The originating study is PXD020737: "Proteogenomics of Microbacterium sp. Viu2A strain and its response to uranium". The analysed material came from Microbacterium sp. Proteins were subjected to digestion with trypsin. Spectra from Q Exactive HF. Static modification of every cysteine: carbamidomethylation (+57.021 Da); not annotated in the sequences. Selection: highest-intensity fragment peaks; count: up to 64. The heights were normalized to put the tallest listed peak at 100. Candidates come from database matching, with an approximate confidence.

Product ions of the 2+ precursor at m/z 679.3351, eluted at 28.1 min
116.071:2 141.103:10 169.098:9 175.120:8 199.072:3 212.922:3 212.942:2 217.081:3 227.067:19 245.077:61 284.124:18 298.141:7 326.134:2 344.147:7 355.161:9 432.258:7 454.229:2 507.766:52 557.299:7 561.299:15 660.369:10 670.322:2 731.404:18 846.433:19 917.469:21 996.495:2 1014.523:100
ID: EDVPADAVEKER (prob. 99%)
Share of listed intensity explained: 95%
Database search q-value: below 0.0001
Annotation: 141.103 is internal PA-CO | 169.098 is internal PA | 175.120 is y1+ | 217.081 is a2+ | 227.067 is b2-H2O+ | 245.077 is b2+ | 284.124 is internal PAD | 326.134 is b3-H2O+ | 344.147 is b3+ | 355.161 is internal PADA | 432.258 is y3+ | 454.229 is internal PADAV | 507.766 is y9++ | 557.299 is y10++ | 561.299 is y4+ | 660.369 is y5+ | 670.322 is p-H2O++ | 731.404 is y6+ | 846.433 is y7+ | 917.469 is y8+ | 1014.523 is y9+